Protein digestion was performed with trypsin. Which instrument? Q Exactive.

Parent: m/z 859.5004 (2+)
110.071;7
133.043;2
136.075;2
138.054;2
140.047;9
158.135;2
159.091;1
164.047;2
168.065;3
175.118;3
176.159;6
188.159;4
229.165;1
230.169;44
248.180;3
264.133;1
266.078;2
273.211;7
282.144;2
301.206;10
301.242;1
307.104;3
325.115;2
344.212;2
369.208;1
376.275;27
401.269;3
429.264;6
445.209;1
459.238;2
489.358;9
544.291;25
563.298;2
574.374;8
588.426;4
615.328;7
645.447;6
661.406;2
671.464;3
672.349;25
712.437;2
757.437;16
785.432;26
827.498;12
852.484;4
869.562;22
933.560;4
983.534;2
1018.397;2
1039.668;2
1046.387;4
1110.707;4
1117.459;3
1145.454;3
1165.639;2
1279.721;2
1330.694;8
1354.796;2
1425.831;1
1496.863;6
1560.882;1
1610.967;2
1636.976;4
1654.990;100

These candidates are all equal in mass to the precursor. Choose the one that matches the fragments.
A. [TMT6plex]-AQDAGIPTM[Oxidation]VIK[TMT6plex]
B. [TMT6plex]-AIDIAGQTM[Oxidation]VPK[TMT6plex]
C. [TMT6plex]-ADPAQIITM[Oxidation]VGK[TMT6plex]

[TMT6plex]-AQDAGIPTM[Oxidation]VIK[TMT6plex], candidate A. Matched fragment ions of the b and y series: 11 for A, 2 for B and 2 for C.

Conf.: firm, 99%
Ions assigned: intact tag (230.169), y1 (376.275), b6 (785.432), b3 (544.291), b5 (672.349), y6-64 (869.562), a6 (757.437), parent-64^2+ (827.498), b1 (301.206), y2 (489.358), a1 (273.211), b4 (615.328), b2 (429.264), y3 (588.426), y6 (933.560), y9-64 (1110.707), y4-64 (671.464), a2 (401.269), y8-64 (1039.668), b8 (983.534), b10-64 (1165.639), int. PTM[Oxidation]V (445.209)